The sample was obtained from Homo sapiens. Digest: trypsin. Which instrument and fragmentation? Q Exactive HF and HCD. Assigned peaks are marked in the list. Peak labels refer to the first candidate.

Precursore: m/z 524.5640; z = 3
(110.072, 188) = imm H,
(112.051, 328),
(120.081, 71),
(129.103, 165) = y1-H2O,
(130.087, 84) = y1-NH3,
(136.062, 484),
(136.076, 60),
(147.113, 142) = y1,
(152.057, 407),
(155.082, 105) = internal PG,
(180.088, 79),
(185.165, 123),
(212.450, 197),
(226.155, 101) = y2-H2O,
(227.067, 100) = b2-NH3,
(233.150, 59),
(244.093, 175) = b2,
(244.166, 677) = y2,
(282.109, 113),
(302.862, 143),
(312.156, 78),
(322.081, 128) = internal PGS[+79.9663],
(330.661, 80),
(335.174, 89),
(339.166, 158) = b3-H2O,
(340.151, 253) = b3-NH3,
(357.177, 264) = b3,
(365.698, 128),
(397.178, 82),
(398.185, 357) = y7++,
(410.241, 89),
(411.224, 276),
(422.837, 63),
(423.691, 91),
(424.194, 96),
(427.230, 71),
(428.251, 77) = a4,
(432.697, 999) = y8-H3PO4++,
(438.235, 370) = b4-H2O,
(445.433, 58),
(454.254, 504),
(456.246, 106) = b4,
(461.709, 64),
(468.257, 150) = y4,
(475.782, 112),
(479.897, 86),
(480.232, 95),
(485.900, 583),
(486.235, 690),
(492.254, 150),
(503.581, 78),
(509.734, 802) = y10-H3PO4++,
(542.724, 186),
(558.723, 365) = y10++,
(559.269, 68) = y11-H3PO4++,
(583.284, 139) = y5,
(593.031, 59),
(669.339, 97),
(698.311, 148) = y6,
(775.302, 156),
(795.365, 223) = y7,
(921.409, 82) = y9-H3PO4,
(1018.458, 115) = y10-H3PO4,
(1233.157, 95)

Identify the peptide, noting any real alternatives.
  QDLVPGS[+79.9663]PDDSHPK (confidence 0.99)

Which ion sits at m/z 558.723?
The identity of the m/z 558.723 peak is y10++: the last 10 residues (PGSPDDSHPK), charge 2+.

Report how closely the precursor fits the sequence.
The expected m/z is 524.5628, making the error +2.4 ppm.

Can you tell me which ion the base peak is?
Peak at m/z 432.697, assigned y8-H3PO4++: the last 8 residues (SPDDSHPK), charge 2+ after loss of phosphoric acid.

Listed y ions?
y1, y2, y4, y5, y6, y7 and y10.